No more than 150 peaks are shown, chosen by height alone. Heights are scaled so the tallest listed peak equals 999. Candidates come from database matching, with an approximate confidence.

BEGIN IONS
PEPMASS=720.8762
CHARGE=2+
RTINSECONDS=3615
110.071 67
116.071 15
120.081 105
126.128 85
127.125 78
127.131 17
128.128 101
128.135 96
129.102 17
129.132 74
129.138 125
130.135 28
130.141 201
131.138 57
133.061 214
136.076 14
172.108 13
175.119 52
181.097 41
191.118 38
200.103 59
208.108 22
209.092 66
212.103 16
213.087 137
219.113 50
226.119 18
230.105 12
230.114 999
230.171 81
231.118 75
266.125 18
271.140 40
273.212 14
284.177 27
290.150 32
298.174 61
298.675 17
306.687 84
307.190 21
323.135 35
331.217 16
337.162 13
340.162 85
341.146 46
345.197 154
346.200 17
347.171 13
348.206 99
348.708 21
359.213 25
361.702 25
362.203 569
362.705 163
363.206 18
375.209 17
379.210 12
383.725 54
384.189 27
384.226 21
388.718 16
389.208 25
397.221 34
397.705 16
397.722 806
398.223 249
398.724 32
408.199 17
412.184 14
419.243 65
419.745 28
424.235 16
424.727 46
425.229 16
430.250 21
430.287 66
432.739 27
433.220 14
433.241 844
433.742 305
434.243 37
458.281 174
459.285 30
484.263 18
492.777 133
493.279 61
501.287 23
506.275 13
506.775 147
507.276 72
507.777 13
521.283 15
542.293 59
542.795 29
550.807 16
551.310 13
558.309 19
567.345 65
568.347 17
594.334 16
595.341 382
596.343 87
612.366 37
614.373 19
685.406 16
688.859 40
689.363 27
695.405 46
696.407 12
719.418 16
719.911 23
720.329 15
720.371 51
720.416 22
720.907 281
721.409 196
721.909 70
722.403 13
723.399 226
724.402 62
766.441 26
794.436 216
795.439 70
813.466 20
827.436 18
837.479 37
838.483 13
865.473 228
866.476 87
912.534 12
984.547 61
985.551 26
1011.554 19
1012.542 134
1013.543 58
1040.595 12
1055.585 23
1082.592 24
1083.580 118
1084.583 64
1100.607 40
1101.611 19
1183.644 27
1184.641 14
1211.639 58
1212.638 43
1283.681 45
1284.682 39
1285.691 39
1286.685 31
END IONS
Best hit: (tmt)-DIHQAAFAQPN, almost certain
Calculated monoisotopic mass: 1439.7360 Da; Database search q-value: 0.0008; Species: Synechococcus elongatus; Observed mass: 1439.738 Da; Order not fixed by the main ion series: none
Assignments:
| m/z | ion |
|---|---|
| 110.071 | Imm-H |
| 120.081 | Imm-F |
| 126.128 | tag reporter |
| 127.125 | tag reporter |
| 127.131 | tag reporter |
| 128.128 | tag reporter |
| 128.135 | tag reporter |
| 129.132 | tag reporter |
| 129.138 | tag reporter |
| 130.135 | tag reporter |
| 130.141 | tag reporter |
| 131.138 | tag reporter |
| 133.061 | y1 |
| 172.108 | int QA-CO |
| 191.118 | int AF-CO |
| 200.103 | int QA |
| 212.103 | y2-H2O |
| 213.087 | y2-NH3 |
| 219.113 | int AF |
| 226.119 | int QP |
| 230.114 | y2 |
| 230.171 | intact tag |
| 231.118 | y2 13C |
| 266.125 | int HQ |
| 271.140 | int QAA |
| 290.150 | int AAF |
| 337.162 | int HQA |
| 340.162 | y3-H2O |
| 341.146 | y3-NH3 |
| 345.197 | b1 |
| 346.200 | b1 13C |
| 347.171 | int FAQ |
| 379.210 | int IHQ |
| 388.718 | b5-H2O 2+ |
| 389.208 | b5-NH3 2+ |
| 397.722 | b5 2+ |
| 398.223 | b5 2+ 13C |
| 398.724 | b5 2+ 13C2 |
| 408.199 | int HQAA |
| 412.184 | y4-NH3 |
| 424.235 | b6-H2O 2+ |
| 424.727 | b6-NH3 2+ |
| 425.229 | b6-NH3 2+ 13C |
| 430.287 | a2 |
| 433.241 | b6 2+ |
| 433.742 | b6 2+ 13C |
| 434.243 | b6 2+ 13C2 |
| 458.281 | b2 |
| 459.285 | b2 13C |
| 506.775 | b7 2+ |
| 507.276 | b7 2+ 13C |
| 507.777 | b7 2+ 13C2 |
| 542.293 | b8 2+ |
| 542.795 | b8 2+ 13C |
| 567.345 | a3 |
| 568.347 | a3 13C |
| 595.341 | b3 |
| 596.343 | b3 13C |
| 695.405 | a4 |
| 696.407 | a4 13C |
| 723.399 | b4 |
| 724.402 | b4 13C |
| 766.441 | a5 |
| 794.436 | b5 |
| 795.439 | b5 13C |
| 837.479 | a6 |
| 838.483 | a6 13C |
| 865.473 | b6 |
| 866.476 | b6 13C |
| 984.547 | a7 |
| 985.551 | a7 13C |
| 1012.542 | b7 |
| 1013.543 | b7 13C |
| 1055.585 | a8 |
| 1083.580 | b8 |
| 1084.583 | b8 13C |
| 1183.644 | a9 |
| 1184.641 | a9 13C |
| 1211.639 | b9 |
| 1212.638 | b9 13C |

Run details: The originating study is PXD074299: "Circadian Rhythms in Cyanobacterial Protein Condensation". The sample under study is from Synechococcus elongatus PCC 7942 = FACHB-805. The protein sample was treated with trypsin for digestion. The measurements used Orbitrap Fusion Lumos as the mass spectrometer and HCD for fragmentation.